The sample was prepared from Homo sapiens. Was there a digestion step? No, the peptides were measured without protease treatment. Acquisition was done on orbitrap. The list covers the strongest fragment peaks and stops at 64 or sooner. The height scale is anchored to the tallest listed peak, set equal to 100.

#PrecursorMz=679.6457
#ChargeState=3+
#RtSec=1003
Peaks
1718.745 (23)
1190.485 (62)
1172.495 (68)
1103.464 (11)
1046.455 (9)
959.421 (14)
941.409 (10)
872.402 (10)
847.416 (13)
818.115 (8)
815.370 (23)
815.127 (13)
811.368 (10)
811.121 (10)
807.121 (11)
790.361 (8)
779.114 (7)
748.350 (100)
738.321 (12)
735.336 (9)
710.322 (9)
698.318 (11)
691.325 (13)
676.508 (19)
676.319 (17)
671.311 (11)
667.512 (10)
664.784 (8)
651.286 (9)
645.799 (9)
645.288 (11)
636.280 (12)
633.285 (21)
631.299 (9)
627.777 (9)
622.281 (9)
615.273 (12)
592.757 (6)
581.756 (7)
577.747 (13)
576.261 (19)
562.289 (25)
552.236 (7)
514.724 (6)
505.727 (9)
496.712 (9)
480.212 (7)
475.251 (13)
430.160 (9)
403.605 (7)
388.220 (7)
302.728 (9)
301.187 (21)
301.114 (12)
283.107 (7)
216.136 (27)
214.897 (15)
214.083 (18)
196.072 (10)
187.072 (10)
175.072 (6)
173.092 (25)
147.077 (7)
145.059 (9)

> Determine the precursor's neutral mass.
M = (m/z − 1.00728) × 3 = 2035.915 Da.

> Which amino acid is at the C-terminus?
Proline, P.

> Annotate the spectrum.
b_2 (145.059); internal-SS-CO (147.077); y_2 (173.092); internal-SS (175.072); internal-GE (187.072); b_3-H2O (214.083); internal-KS (216.136); b_4-H2O (301.114); y_3 (301.187); y_4 (388.220); y_5 (475.251); b_11++ (480.212); b_12-H2O++ (514.724); b_13++ (552.236); y_6 (562.289); b_15-H2O++ (636.280); b_15++ (645.288); b_16-H2O++ (664.784); y_7 (691.325); b_8 (698.318); b_17++ (738.321); y_8 (748.350); y_9 (847.416); b_10 (872.402); b_11-H2O (941.409); b_11 (959.421); b_12 (1046.455); b_13 (1103.464); b_14-H2O (1172.495); b_14 (1190.485); b_20-H2O (1718.745)

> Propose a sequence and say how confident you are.
GSSSGGHKSSSSGSVGESSSKGP (prob. 99%)

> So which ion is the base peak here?
What appears at m/z 748.350 is y_8, namely the last 8 residues (GESSSKGP), charge 1+.

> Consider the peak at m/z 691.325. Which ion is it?
It is y_7 at m/z 691.325: the last 7 residues (ESSSKGP), charge 1+.

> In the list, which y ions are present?
y2, y3, y4, y5, y6, y7, y8 and y9.

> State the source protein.
Keratin, type I cytoskeletal 10 (KRT10, P13645), residues 560 to 582.